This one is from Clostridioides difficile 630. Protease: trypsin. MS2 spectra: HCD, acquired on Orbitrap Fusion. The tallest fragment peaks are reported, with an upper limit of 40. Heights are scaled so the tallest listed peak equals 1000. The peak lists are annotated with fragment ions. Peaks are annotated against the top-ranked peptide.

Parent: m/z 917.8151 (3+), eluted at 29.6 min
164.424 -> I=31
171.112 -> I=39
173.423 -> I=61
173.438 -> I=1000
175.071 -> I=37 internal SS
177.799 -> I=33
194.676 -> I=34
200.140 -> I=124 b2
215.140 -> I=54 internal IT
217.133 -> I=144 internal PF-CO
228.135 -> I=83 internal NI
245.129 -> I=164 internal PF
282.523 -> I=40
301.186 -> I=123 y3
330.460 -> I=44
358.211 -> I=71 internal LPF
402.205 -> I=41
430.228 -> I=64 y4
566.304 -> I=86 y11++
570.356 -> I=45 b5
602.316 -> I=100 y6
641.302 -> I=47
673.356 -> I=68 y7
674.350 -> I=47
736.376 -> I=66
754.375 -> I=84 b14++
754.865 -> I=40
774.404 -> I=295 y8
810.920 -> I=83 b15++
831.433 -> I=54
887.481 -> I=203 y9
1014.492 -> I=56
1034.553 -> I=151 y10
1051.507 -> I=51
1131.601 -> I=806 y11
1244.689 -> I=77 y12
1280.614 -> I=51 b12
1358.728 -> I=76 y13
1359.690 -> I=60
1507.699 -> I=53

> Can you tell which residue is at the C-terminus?
Lysine (K).

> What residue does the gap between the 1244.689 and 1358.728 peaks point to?
The distance between the peaks is 114.039, which fits the residue mass of asparagine (N), 114.043.

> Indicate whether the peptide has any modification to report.
Yes, record oxidation on M9.

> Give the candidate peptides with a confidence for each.
AKKELSSTM(+15.99)SSNINLPFITATAEGPK
Probability: 99%

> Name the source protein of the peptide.
Chaperone protein DnaK (dnaK, Q182E8), residues 241 to 266.